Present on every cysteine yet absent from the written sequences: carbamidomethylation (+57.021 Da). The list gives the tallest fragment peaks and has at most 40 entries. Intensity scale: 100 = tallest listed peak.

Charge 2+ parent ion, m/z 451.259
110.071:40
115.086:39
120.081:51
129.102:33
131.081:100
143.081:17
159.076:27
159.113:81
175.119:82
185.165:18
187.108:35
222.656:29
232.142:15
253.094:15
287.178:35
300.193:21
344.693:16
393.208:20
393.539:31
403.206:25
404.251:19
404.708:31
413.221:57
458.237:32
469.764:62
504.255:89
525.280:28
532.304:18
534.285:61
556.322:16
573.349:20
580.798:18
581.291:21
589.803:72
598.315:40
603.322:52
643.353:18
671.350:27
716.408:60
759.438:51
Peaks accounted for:
mz,ion
404.251,y4
532.304,y5
759.438,y8
143.081,b2
129.102,y1-H2O
300.193,y3-NH3
115.086,a2
Candidates, best first: {"AAGGLQSVAK": "90%"}
Modifications: none | Molecular formula: C38H68N12O13 | Calculated mass: 900.5029 Da | Intensity explained: 13% | Cleavages seen: 3 of 9 | Source protein: HTH-type transcriptional regulator KmtR (kmtR, O53838) | Residues: 113-122 | Precursor neutral mass: 900.503 Da
Probably mixed in: SVLVTGGNR (2+, m/z 451.76): y1 175.119, b2 187.108, y4 403.206, y5 504.255, y6 603.322, y7 716.408

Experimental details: The sample originates from Mycobacterium tuberculosis H37Rv. The protease here was trypsin. The mass spectrometer used for acquisition was Orbitrap Eclipse.